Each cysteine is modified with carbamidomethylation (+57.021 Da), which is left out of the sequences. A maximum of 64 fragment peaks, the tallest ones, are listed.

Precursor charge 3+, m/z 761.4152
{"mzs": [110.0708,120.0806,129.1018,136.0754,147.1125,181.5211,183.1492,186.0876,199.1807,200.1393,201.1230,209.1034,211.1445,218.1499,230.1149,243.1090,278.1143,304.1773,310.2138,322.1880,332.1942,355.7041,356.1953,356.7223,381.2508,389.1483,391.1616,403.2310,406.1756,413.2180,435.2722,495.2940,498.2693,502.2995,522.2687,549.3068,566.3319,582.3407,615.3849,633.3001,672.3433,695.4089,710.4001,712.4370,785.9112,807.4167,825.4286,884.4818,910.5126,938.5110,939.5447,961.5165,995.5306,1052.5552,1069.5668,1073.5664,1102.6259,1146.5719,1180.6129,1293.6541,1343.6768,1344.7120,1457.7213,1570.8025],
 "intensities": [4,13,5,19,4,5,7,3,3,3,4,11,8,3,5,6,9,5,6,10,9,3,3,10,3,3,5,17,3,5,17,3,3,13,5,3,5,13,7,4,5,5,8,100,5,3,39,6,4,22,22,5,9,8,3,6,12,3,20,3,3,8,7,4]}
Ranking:
1. HALLFQDIGGQYNIPLVANAK | 99%
Bonds covered: 19 of 20; Precursor neutral mass: 2281.224 Da; Residues the ladder does not order: H1-A2
Fragment matches: {"147.1125": "y1", "218.1499": "y2", "332.1942": "y3", "403.2310": "y4", "502.2995": "y5", "615.3849": "y6", "712.4370": "y7", "356.7223": "y7²⁺", "1102.6259": "y10", "209.1034": "b2", "322.1880": "b3", "435.2722": "b4", "582.3407": "b5", "710.4001": "b6", "355.7041": "b6²⁺", "825.4286": "b7", "413.2180": "b7²⁺", "938.5110": "b8", "995.5306": "b9", "498.2693": "b9²⁺", "1052.5552": "b10", "1180.6129": "b11", "1343.6768": "b12", "672.3433": "b12²⁺", "1457.7213": "b13", "1570.8025": "b14", "785.9112": "b14²⁺", "129.1018": "y1-H2O", "200.1393": "y2-H2O", "201.1230": "y2-NH3", "695.4089": "y7-NH3", "304.1773": "b3-H2O", "807.4167": "b7-H2O", "910.5126": "a8", "183.1492": "int. IP-CO", "186.0876": "int. GQ", "211.1445": "int. IP", "243.1090": "int. GGQ", "278.1143": "int. YN", "310.2138": "int. PLV", "356.1953": "int. IGGQ", "381.2508": "int. PLVA", "391.1616": "int. FQD", "406.1756": "int. QYN", "495.2940": "int. PLVAN", "566.3319": "int. PLVANA", "110.0708": "imm H", "120.0806": "imm F", "136.0754": "imm Y"}

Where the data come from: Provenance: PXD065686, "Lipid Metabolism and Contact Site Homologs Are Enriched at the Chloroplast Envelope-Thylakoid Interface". The sample derives from Lathyrus oleraceus. The sample: material: chloroplast membrane fraction; extract: sucrose gradient membrane fraction, in-gel tryptic digest. Protease for the digest: trypsin. MS used: Orbitrap Eclipse.